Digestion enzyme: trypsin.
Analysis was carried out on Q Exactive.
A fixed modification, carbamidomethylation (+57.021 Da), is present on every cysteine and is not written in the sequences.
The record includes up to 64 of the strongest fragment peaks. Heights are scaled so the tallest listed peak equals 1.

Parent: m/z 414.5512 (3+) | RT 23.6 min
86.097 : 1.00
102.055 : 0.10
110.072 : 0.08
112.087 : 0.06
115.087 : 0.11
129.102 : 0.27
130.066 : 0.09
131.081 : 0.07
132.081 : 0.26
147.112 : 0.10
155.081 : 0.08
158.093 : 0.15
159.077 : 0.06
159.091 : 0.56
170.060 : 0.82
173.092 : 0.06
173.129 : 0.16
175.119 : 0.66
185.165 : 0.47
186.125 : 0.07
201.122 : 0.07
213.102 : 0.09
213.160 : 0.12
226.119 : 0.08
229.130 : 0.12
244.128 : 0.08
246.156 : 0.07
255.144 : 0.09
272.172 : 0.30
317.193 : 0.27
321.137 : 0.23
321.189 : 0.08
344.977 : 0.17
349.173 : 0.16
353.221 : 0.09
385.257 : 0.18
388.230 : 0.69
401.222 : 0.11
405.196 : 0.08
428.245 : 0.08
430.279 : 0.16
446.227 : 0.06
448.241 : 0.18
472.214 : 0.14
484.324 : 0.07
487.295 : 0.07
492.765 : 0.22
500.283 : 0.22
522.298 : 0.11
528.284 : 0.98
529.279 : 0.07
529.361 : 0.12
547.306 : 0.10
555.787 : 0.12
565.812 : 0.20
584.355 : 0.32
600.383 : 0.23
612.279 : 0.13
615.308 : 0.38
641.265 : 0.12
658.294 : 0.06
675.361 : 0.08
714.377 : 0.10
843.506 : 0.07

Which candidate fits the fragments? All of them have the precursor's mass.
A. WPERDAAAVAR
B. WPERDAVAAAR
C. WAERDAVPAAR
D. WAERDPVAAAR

(D)
Looking at matched b and y ions, we get 4 for A, 6 for B, 8 for C and 10 for D.

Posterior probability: 99%
Fragment matches: 175.119 is y1; 246.156 is y2; 317.193 is y3; 388.230 is y4; 487.295 is y5; 584.355 is y6; 428.245 is y8^2+; 492.765 is y9^2+; 528.284 is y10^2+; 658.294 is b5; 158.093 is y1-NH3; 229.130 is y2-NH3; 641.265 is b5-NH3; 321.137 is b5-NH3^2+; 472.214 is AERD internal; 102.055 is imm E; 112.087 is imm R-NH3; 159.091 is imm W